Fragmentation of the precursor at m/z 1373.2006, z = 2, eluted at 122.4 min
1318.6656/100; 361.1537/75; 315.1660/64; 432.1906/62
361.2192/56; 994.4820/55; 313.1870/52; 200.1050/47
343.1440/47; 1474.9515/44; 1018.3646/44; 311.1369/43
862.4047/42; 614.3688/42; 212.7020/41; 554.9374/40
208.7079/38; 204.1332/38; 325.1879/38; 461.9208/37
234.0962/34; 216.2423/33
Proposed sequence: MTQAQLAQAINEKPQVIQEYEQGK
Certainty: tentative, 60%
Fragment matches: 204.1332 -> y2, 313.1870 -> internal AQL, 315.1660 -> y3-NH3, 325.1879 -> internal PQV, 343.1440 -> b3-H2O, 361.1537 -> b3, 432.1906 -> b4, 994.4820 -> y8, 1318.6656 -> y11

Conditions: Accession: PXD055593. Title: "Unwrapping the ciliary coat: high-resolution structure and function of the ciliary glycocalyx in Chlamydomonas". Biological source: Chlamydomonas reinhardtii. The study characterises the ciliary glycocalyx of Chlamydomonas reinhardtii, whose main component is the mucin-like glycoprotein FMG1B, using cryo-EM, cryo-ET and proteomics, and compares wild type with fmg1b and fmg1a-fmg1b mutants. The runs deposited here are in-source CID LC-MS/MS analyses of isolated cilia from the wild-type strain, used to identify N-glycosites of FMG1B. Conditions of this sample: strain: M32; genotype: wild type; material: isolated cilia. Proteins were proteolysed with trypsin. The spectra come from Q Exactive HF, and fragmentation was by HCD.